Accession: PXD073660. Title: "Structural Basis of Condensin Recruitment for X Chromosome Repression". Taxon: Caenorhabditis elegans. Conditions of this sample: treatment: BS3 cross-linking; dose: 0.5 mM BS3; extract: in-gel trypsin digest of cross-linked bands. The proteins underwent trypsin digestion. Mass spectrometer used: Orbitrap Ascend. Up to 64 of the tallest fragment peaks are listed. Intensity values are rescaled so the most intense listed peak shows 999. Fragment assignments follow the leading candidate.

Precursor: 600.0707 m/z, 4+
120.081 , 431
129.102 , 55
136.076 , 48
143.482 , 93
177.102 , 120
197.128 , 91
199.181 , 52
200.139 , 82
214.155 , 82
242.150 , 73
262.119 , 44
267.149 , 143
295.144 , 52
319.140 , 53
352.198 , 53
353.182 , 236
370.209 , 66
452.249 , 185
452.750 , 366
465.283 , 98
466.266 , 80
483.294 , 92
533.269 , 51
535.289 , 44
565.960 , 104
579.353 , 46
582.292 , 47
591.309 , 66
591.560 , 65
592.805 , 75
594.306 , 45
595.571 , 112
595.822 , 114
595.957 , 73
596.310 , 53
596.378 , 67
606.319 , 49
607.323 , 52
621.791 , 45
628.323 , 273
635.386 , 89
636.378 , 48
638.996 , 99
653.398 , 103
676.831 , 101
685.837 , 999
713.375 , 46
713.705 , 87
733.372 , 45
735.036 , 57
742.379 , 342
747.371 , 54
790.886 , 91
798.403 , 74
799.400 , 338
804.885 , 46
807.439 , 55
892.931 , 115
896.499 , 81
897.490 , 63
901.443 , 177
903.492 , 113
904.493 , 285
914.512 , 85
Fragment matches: 120.081 = immonium F; 129.102 = y1-H2O; 200.139 = y2-H2O; 214.155 = a2; 242.150 = b2; 262.119 = int FN; 319.140 = int GFN; 352.198 = b3-H2O; 353.182 = b3-NH3; 370.209 = b3; 465.283 = b4-H2O; 466.266 = b4-NH3; 483.294 = b4; 533.269 = y14+++; 535.289 = y9++; 579.353 = b5-NH3; 582.292 = y15+++; 592.805 = y10++; 595.571 = precursor-H2O++++; 595.822 = precursor-H2O++++ isotope; 596.378 = b5; 628.323 = y11++; 635.386 = b6-H2O; 636.378 = b6-NH3; 638.996 = y17+++; 653.398 = b6; 676.831 = y12-H2O++; 685.837 = y12++; 733.372 = y13-H2O++; 742.379 = y13++; 790.886 = y14-NH3++; 799.400 = y14++; 892.931 = y16-NH3++; 896.499 = b8-H2O; 897.490 = b8-NH3; 901.443 = y16++; 914.512 = b8
Hits:
  QLQLLGFNIDADTEKREHAAK	firm, 99%
Mods: none
Monoisotopic mass: 2396.2448 Da
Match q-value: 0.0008
Order not shown by the fragments: Q1-L2, T13-K21